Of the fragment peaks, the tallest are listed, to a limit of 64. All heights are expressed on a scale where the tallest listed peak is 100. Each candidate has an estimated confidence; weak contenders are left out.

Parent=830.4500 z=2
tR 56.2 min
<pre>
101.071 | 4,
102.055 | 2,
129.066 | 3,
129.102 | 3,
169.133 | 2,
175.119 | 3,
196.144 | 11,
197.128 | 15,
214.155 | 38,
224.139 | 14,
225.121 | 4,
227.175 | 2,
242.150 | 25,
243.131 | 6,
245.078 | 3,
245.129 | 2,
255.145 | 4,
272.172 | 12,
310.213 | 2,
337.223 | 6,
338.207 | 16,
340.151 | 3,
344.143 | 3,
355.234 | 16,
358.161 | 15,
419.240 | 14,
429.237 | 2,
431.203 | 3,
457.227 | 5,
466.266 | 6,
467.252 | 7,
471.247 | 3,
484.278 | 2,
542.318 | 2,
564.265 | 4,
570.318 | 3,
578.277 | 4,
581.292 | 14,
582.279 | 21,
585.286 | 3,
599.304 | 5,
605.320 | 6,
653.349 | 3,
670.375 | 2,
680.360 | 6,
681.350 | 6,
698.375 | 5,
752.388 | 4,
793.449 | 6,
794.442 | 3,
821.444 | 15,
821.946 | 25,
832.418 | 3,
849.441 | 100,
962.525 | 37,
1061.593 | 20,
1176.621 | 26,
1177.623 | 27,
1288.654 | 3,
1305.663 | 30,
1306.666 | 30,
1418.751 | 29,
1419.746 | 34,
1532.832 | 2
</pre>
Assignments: 849.441 y6; 214.155 a2; 962.525 y7; 1419.746 y11 13C; 1306.666 y10 13C; 1305.663 y10; 1418.751 y11; 1177.623 y9 13C; 1176.621 y9; 242.150 b2; 821.946 prec-H2O 2+ 13C; 582.279 b5-NH3; 1061.593 y8; 355.234 b3; 338.207 b3-NH3; 358.161 internal LED; 821.444 prec-H2O 2+; 224.139 b2-H2O; 581.292 b5-H2O; 419.240 y3; 272.172 y2; 467.252 b4-NH3; 680.360 b6-H2O; 337.223 b3-H2O; 681.350 b6-NH3; 605.320 y4; 466.266 b4-H2O; 793.449 b7-H2O; 599.304 b5; 457.227 internal LEDV; 698.375 b6; 255.145 y2-NH3; 578.277 internal PFWF; 101.071 a1; 752.388 y5; 225.121 b2-NH3; 175.119 y1; 344.143 internal EDV; 245.078 internal ED; 340.151 internal LED-H2O; 471.247 internal LLED; 832.418 y6-NH3; 484.278 b4; 310.213 internal VLP; 670.375 a6; 227.175 internal LL; 102.055 imm E; 245.129 internal PF
Possible identities:
* QLLEDVLPFWFPR (99%)
PTMs: none | Formula: C82H118N18O19 | Intensity explained: 91% | Source protein: N-acylglucosamine 2-epimerase (Amuc_1947, B2UNP4) | Position in protein: 17-29 | Measured neutral mass: 1658.885 Da | Order not fixed by the main ion series: Q1-L2

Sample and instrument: The analysed material came from Akkermansia muciniphila ATCC BAA-835. Digestion of the proteins employed trypsin. These are HCD spectra acquired on Orbitrap Exploris 480.